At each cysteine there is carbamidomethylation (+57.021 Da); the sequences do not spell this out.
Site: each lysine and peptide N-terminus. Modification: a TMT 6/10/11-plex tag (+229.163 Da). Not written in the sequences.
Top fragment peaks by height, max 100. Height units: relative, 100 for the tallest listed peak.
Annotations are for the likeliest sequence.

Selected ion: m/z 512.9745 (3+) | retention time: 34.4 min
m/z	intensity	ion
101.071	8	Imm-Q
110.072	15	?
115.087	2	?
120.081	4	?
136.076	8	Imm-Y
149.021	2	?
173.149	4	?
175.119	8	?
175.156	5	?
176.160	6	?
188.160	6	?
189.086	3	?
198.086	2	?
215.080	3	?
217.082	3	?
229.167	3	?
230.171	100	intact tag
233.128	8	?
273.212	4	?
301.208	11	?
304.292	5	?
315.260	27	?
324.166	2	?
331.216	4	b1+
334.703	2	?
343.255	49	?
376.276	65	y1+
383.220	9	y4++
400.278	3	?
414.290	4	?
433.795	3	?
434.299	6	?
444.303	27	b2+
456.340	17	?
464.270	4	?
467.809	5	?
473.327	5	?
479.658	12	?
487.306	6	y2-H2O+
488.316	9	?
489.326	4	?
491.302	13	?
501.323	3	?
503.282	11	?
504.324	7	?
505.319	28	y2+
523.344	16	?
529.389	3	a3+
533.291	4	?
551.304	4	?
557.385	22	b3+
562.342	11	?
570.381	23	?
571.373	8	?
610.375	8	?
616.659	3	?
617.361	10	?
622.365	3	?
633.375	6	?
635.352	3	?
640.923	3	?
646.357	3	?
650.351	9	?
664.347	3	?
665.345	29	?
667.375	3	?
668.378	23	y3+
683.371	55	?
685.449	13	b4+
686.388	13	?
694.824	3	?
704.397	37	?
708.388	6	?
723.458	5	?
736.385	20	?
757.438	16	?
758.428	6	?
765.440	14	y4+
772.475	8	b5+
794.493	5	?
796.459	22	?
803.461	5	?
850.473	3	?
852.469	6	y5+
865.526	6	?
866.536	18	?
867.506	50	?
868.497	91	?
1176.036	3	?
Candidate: TIIQSPYEK, confident, 99%
Modified residues: only the fixed ones
Molecular formula: C65[13C]8H119N13[15N]2O20
Intensity explained: 30%
Cleavages seen: 8 of 8
Protein match: Beta-1-syntrophin (Sntb1, A6HRH8)
Taxon: Rattus norvegicus
Observed mass: 1535.902 Da
Further peaks fit a co-eluting peptide: YASNAVSESLIR (3+, m/z 513.62): y1+ 175.119, b2+ 464.270, y4+ 488.316, b3+ 551.304, y5+ 617.361, b4+ 665.345, y6+ 704.397, b5+ 736.385, y7+ 803.461

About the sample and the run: The sample material stems from Rattus norvegicus. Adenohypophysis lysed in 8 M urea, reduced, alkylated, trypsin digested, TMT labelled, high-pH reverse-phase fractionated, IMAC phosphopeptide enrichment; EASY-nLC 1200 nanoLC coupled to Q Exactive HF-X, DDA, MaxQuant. Sample conditions: material: adenohypophysis; multiplexed conditions: negative control and GnRH (gonadorelin) treated. Protein cleavage by trypsin. Frag. method: HCD.